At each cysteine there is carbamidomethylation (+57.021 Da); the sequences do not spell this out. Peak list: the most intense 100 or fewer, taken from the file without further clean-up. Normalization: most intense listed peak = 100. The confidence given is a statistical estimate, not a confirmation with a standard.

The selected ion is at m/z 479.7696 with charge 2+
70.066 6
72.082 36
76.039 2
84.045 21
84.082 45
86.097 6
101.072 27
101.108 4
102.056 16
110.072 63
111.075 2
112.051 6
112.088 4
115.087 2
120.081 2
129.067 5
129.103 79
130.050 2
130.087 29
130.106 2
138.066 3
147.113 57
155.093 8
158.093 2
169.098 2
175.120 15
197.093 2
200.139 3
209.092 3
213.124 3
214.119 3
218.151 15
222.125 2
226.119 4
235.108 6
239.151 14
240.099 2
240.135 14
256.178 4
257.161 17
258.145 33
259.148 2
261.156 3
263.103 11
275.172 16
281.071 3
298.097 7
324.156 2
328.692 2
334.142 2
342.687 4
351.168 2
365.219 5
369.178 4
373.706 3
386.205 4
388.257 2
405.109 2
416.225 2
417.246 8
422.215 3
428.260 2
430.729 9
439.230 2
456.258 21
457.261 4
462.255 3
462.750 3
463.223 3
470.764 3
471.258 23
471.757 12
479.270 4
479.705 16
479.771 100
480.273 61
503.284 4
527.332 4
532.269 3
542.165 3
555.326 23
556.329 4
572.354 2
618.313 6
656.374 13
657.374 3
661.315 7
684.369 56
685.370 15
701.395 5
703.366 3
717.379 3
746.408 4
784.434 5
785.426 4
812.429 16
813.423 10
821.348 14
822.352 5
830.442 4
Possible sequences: {"VRAEVEQK": 0.98}
PTMs: none; Molecular formula: C40H71N13O14; Calculated monoisotopic mass: 957.5243 Da; Mass error: +0.3 ppm; Share of listed intensity explained: 69%; Bonds covered: 5 of 7; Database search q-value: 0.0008; Residues the ladder does not order: V1-R2, A3-E4
Matched peaks:
72.082 → imm(V)
84.045 → imm(E-H2O)
84.082 → imm(K-NH3)
101.072 → imm(Q)
101.108 → imm(K)
102.056 → imm(E)
112.088 → imm(R-NH3)
129.103 → y(1)-H2O
130.087 → y(1)-NH3
130.106 → y(1)-H2O M+1
147.113 → y(1)
239.151 → b(2)-NH3
256.178 → b(2)
257.161 → y(2)-H2O
258.145 → y(2)-NH3
259.148 → y(2)-NH3 M+1
275.172 → y(2)
342.687 → b(6)²⁺
386.205 → y(3)-H2O
428.260 → a(4)
439.230 → b(4)-NH3
456.258 → b(4)
457.261 → b(4) M+1
470.764 → p-H2O²⁺
471.258 → p-NH3²⁺
471.757 → p-NH3²⁺ M+1
479.771 → p²⁺
480.273 → p²⁺ M+1
503.284 → y(4)
527.332 → a(5)
555.326 → b(5)
556.329 → b(5) M+1
656.374 → a(6)
657.374 → a(6) M+1
684.369 → b(6)
685.370 → b(6) M+1
703.366 → y(6)
784.434 → a(7)
812.429 → b(7)

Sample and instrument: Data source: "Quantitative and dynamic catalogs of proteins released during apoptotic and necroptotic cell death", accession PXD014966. The sample originates from Homo sapiens. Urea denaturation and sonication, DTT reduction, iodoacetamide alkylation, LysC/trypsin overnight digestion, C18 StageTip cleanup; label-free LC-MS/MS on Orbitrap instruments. Sample conditions: treatment: vehicle (DMSO); time: 7 h; method: label-free. Cleavage enzyme: trypsin. Precursor fragmentation: HCD.